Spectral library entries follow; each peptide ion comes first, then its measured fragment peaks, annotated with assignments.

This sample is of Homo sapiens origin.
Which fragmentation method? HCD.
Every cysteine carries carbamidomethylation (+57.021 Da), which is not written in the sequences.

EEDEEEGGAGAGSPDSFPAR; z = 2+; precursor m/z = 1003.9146
175.119  18 [y1+]
195.076  3
213.087  6 [PD internal]
217.081  5 [ED-CO internal]
227.066  5 [ED-H2O internal]
231.097  9 [a2+]
241.081  38 [b2-H2O+]
245.076  39 [ED internal]
259.092  28 [b2+]
298.103  6 [EEG-H2O internal]
314.145  3
316.113  5 [EEG internal]
325.198  3 [y3-H2O+]
326.182  17 [y3-NH3+]
328.114  9
338.097  11
343.208  67 [y3+]
352.113  8
355.124  6
356.108  54 [b3-H2O+]
362.066  4
370.123  9 [EEE-H2O internal]
373.135  5 [EEGG internal]
374.119  33 [b3+]
388.134  6 [EEE internal]
402.194  3
421.508  3
439.143  8
449.128  4
457.154  7
467.139  14
475.165  6 [a4+]
483.182  4
485.149  27 [b4-H2O+]
490.275  9 [y4+]
503.162  18 [b4+]
524.162  4
542.169  4
550.177  4
577.309  64 [y5+]
596.183  8
614.194  11 [b5-H2O+]
632.201  10 [b5+]
725.220  5
743.237  5 [b6-H2O+]
760.396  7
761.243  4 [b6+]
772.360  6 [y7-NH3+]
789.388  59 [y7+]
857.270  6
876.421  20 [y8+]
928.301  4
933.441  52 [y9+]
1043.471  5
1061.500  98 [y11+]
1079.306  4
1132.537  26 [y12+]
1189.559  37 [y13+]
1228.557  5
1246.578  100 [y14+]
1357.600  7 [y15-H2O+]
1375.621  41 [y15+]
1504.662  15 [y16+]
1693.243  3
Confidence in the match: 99%

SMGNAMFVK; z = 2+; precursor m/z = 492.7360
104.053  9 [immonium M]
110.072  6
120.081  3 [immonium F]
129.102  6 [y1-H2O+]
130.086  6 [y1-NH3+]
136.076  12
143.081  100
147.113  12 [y1+]
171.076  3
172.072  4 [GN internal]
189.069  1 [MG internal]
191.085  61 [a2+]
193.118  2
203.085  2 [AM internal]
209.104  1
219.080  12 [b2+]
219.149  2 [FV-CO internal]
235.144  4
243.109  10 [GNA internal]
246.181  8 [y2+]
247.144  1 [FV internal]
251.121  1 [MF-CO internal]
258.091  1 [b3-H2O+]
276.101  2 [b3+]
279.117  3 [MF internal]
281.124  3
298.151  2
317.128  2 [NAM internal]
345.156  2
346.154  2
350.152  3 [AMF internal]
357.122  3
374.149  6 [MGNA internal]
390.175  2
393.249  12 [y3+]
399.177  2
428.194  4
445.219  3
449.220  2 [y8++]
464.196  2 [NAMF internal]
473.217  1
476.196  3
504.191  6
521.218  6
524.290  6 [y4+]
527.261  1
544.288  1
575.265  2
595.327  6 [y5+]
603.258  3
620.286  3
709.370  4 [y6+]
720.311  1
721.315  3
749.364  3 [y7-NH3+]
766.391  59 [y7+]
871.415  2
884.377  1
897.430  2 [y8+]
Confidence in the match: 99%